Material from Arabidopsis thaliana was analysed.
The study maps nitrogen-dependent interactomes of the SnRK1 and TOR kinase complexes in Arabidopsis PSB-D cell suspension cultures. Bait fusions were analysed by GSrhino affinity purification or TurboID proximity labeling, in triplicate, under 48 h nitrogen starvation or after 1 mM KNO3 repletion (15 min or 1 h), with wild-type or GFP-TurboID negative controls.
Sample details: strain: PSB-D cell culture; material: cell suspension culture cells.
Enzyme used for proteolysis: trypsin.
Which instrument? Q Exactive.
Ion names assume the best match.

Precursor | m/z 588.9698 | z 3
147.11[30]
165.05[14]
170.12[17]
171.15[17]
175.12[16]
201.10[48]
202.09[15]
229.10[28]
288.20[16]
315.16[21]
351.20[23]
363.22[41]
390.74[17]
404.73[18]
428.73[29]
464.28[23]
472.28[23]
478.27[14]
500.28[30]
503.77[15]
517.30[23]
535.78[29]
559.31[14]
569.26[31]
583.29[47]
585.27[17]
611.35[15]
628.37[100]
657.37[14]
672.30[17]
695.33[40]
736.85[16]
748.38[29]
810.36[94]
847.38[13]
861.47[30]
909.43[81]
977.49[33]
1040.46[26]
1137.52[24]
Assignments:
m/z 147.11: y1
m/z 351.20: y3
m/z 695.33: y7
m/z 810.36: y8
m/z 909.43: y9
m/z 1040.46: y10
m/z 1137.52: y11
m/z 569.26: y11^2
m/z 500.28: b4
m/z 628.37: b5
m/z 363.22: b6^2
m/z 428.73: b7^2
m/z 478.27: b8^2
m/z 535.78: b9^2
m/z 611.35: b5-17
m/z 583.29: prec-17^3
m/z 201.10: internal-PM-28
m/z 229.10: internal-PM
First choice: RETIKPMVDGGTEGFK
Match probability: 99%
PTMs: none; Chemical formula: C76H125N21O25S; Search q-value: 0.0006; Neutral mass: 1763.888 Da